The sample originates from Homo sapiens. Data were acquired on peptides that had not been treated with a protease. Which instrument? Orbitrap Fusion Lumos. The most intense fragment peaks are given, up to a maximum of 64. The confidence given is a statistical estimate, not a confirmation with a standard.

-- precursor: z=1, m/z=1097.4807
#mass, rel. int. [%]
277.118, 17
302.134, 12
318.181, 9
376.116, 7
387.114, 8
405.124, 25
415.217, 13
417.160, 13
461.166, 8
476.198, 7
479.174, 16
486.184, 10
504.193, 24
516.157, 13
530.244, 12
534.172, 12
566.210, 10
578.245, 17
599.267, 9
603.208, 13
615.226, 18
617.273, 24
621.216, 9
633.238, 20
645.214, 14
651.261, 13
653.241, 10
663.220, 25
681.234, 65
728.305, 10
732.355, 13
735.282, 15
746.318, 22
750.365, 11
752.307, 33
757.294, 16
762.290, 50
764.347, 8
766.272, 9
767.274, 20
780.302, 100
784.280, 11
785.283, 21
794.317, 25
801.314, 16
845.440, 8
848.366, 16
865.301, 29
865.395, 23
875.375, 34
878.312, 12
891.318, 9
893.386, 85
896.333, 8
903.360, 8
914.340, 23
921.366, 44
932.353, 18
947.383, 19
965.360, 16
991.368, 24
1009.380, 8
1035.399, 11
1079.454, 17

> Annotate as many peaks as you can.
y(2) +LW 318.181, b(2) +FE 277.118, b(4) +SD 479.174, b(5) +S 566.210, b(6) +D 681.234, b(7) +V 780.302, b(8) +L 893.386, b(4)-H2O 461.166, b(6)-H2O 663.220, b(7)-H2O 762.290, b(8)-H2O 875.375, a(6) 653.241, a(7) 752.307, a(8) 865.395, int. SDV 302.134, int. SDSD 405.124, int. SDVL 415.217, int. DSDV 417.160

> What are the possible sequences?
FESDSDVLW
Confidence: almost certain, 99%

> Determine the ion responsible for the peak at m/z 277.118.
The ion observed at m/z 277.118 is b(2). It represents the first 2 residues (FE), charge 1+.

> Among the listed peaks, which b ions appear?
b2, b4, b5, b6, b7 and b8.